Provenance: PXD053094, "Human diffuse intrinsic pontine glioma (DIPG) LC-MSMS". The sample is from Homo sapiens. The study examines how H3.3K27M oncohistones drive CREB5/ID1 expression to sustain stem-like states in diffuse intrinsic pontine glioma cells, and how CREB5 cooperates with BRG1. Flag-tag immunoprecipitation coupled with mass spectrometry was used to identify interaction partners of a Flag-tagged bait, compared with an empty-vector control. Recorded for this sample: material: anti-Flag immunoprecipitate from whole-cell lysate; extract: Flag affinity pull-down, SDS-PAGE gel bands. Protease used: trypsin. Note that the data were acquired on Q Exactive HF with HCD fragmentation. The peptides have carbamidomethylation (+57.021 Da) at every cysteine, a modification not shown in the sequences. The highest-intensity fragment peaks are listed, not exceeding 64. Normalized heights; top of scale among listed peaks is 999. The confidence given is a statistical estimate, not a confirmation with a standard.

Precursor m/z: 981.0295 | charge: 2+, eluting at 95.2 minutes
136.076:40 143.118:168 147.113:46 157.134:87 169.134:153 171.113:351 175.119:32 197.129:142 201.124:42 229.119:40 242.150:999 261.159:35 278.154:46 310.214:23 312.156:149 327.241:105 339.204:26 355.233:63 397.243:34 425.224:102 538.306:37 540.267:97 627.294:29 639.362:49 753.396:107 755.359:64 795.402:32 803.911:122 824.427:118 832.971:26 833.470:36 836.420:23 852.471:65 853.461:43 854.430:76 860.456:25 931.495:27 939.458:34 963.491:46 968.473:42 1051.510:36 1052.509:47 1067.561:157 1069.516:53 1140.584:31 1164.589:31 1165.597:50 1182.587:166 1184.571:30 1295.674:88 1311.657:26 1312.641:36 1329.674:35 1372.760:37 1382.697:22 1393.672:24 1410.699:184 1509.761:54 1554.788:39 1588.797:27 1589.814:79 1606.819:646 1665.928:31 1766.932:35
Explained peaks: 147.113 -> y1 | 278.154 -> y2 | 425.224 -> y3 | 538.306 -> y4 | 639.362 -> y5 | 753.396 -> y6 | 852.471 -> y7 | 1067.561 -> y9 | 1182.587 -> y10 | 1295.674 -> y11 | 1410.699 -> y12 | 1509.761 -> y13 | 1606.819 -> y14 | 803.911 -> y14^2 | 860.456 -> y15^2 | 171.113 -> b2 | 242.150 -> b3 | 355.233 -> b4 | 963.491 -> y8-NH3 | 1164.589 -> y10-H2O | 1393.672 -> y12-NH3 | 1588.797 -> y14-H2O | 1589.814 -> y14-NH3 | 795.402 -> y14-NH3^2 | 143.118 -> a2 | 327.241 -> a4 | 169.134 -> PV-CO internal | 197.129 -> PV internal | 201.124 -> DL-CO internal | 229.119 -> DL internal | 261.159 -> LF internal | 310.214 -> IPV internal | 312.156 -> PVD internal | 540.267 -> PVDLD internal
Possible identities:
#1 GIAIPVDLDSQVNTLFMK [0.99]
Elemental formula: C88H145N21O27S
Calculated monoisotopic mass: 1960.0339 Da
Backbone bonds with an ion: 15 of 17
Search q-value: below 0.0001
Source protein: Inositol 1,4,5-trisphosphate-gated calcium channel ITPR2 (ITPR2, Q14571)
Protein positions: 1548-1565
Taxon: Homo sapiens
Order not fixed by the main ion series: G1-I2, S10-Q11